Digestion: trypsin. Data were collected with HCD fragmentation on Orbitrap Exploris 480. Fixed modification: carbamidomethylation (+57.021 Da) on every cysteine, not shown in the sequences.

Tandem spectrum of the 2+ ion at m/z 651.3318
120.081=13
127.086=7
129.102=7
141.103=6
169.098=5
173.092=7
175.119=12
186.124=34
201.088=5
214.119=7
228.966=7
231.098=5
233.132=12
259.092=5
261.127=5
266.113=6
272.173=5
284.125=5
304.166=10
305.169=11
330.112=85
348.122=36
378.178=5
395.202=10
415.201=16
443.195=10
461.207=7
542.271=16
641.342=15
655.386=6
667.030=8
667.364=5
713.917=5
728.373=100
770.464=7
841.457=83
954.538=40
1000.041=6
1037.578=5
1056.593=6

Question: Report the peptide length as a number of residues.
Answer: Its length is 11 residues.

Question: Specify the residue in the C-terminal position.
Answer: R (arginine).

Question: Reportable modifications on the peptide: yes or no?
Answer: Affirmative: oxidation on M3.

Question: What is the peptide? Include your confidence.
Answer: EAM[+15.9949]IISVFGYR (99%)

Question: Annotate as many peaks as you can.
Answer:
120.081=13 [F immonium]
127.086=7 [unassigned]
129.102=7 [unassigned]
141.103=6 [unassigned]
169.098=5 [unassigned]
173.092=7 [a2]
175.119=12 [y1]
186.124=34 [unassigned]
201.088=5 [b2]
214.119=7 [unassigned]
228.966=7 [unassigned]
231.098=5 [unassigned]
233.132=12 [int. M[+15.9949]I-CO]
259.092=5 [unassigned]
261.127=5 [int. M[+15.9949]I]
266.113=6 [unassigned]
272.173=5 [unassigned]
284.125=5 [b3-CH4SO]
304.166=10 [int. VFG]
305.169=11 [unassigned]
330.112=85 [b3-H2O]
348.122=36 [b3]
378.178=5 [y3-NH3]
395.202=10 [y3]
415.201=16 [unassigned]
443.195=10 [b4-H2O]
461.207=7 [b4]
542.271=16 [y4]
641.342=15 [y5]
655.386=6 [unassigned]
667.030=8 [unassigned]
667.364=5 [unassigned]
713.917=5 [unassigned]
728.373=100 [y6]
770.464=7 [unassigned]
841.457=83 [y7]
954.538=40 [y8]
1000.041=6 [unassigned]
1037.578=5 [y9-CH4SO]
1056.593=6 [unassigned]

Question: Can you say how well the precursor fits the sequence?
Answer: The calculated m/z comes out at 651.3316, for an error of +0.4 ppm.

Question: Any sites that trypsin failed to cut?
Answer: None were missed.

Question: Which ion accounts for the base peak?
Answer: m/z 728.373 is assigned as y6, that is, the last 6 residues (SVFGYR), charge 1+.